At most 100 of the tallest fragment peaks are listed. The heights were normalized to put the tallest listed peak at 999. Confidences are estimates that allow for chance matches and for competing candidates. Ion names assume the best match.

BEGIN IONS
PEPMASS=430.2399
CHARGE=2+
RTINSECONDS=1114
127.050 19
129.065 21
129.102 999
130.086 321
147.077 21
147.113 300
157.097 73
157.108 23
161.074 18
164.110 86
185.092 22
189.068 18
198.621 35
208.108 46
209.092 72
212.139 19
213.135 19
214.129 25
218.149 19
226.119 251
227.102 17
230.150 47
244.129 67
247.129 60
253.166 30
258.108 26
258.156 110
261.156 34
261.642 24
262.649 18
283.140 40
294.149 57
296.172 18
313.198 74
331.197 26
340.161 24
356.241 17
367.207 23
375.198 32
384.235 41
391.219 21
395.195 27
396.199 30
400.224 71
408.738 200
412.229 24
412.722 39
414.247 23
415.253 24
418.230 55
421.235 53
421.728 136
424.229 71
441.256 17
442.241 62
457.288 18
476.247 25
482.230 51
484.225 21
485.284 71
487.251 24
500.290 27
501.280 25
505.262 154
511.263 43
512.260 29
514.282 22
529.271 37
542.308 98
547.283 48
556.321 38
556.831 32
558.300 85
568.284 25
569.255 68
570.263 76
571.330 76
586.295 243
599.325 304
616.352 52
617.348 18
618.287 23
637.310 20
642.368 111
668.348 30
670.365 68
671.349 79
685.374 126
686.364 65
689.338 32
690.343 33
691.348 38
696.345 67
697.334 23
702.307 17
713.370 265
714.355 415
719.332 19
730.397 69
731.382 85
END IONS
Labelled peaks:
147.113,y1 +K
261.156,y2 +N
375.198,y4 +GG
476.247,y5 +T
547.283,y6 +A
157.097,b1 +[Carbamyl]-L
313.198,b2 +R
384.235,b3 +A
485.284,b4 +T
542.308,b5 +G
599.325,b6 +G
713.370,b7 +N
130.086,y1-NH3
244.129,y2-NH3
529.271,y6-H2O
685.374,y7-H2O
686.364,y7-NH3
296.172,b2-NH3
367.207,b3-NH3
262.649,b5-H2O^2
696.345,b7-NH3
129.102,a1
356.241,a3
457.288,a4
571.330,a6
421.235,prec-H2O^2
421.728,prec-NH3^2
Top candidate: [Carbamyl]-LRATGGNK 0.90
Chemical formula: C34H62N14O12 | Theoretical neutral mass: 858.4672 Da | Precursor error: -2.2 ppm | Backbone bonds with an ion: 7 of 7 | Protein: 40S ribosomal protein S14 (LOC113500782, A0A7E5WBC0) | Location: 97-104 | Taxon: Trichoplusia ni | Observed mass: 858.465 Da

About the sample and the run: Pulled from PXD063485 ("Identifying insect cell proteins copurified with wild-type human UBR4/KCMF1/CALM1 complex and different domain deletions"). This one is from Trichoplusia ni. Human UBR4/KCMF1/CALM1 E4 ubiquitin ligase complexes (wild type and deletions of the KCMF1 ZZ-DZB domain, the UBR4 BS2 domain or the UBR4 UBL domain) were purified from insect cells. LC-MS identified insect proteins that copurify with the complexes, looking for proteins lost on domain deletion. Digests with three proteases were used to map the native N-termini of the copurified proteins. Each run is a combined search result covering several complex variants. The sample: strain: High Five cells; material: purified recombinant human UBR4/KCMF1/CALM1 complex with copurified insect proteins; extract: HisTrap affinity and size-exclusion purification. For digestion, trypsin was used. Precursors were fragmented using HCD; instrument: Orbitrap Exploris 480.